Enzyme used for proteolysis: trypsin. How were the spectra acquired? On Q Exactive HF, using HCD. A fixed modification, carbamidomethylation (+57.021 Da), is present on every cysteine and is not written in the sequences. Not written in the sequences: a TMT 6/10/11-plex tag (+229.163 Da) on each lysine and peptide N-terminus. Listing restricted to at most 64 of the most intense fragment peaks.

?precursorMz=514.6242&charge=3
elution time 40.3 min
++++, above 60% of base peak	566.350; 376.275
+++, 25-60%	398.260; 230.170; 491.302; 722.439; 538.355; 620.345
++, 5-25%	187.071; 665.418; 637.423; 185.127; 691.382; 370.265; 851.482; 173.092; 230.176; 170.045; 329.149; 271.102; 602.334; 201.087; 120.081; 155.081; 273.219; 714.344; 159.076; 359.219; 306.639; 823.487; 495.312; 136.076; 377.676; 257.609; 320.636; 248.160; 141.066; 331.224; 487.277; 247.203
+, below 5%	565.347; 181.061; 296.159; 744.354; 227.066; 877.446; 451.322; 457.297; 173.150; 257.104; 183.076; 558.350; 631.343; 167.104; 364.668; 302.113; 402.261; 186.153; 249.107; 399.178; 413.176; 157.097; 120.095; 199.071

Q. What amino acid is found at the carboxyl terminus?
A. Lysine, i.e. K.

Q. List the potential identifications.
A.
#1 PAPAVGEAEDK - 0.99

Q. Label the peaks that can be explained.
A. 157.097 int. VG, 159.076 int. GE-CO, 173.092 int. EA-CO, 183.076 int. EA-H2O, 187.071 int. GE, 201.087 int. EA, 230.170 whole tag, 370.265 a2, 376.275 y1, 398.260 b2, 491.302 y2, 495.312 b3, 538.355 a4, 566.350 b4, 602.334 y3-H2O, 620.345 y3, 637.423 a5, 665.418 b5, 691.382 y4, 722.439 b6, 823.487 a7, 851.482 b7, 877.446 y6

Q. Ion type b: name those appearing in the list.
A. b2, b3, b4, b5, b6 and b7.

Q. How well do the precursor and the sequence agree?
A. The error is +0.3 ppm relative to the theoretical m/z of 514.6240.

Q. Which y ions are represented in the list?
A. y1, y2, y3, y4 and y6.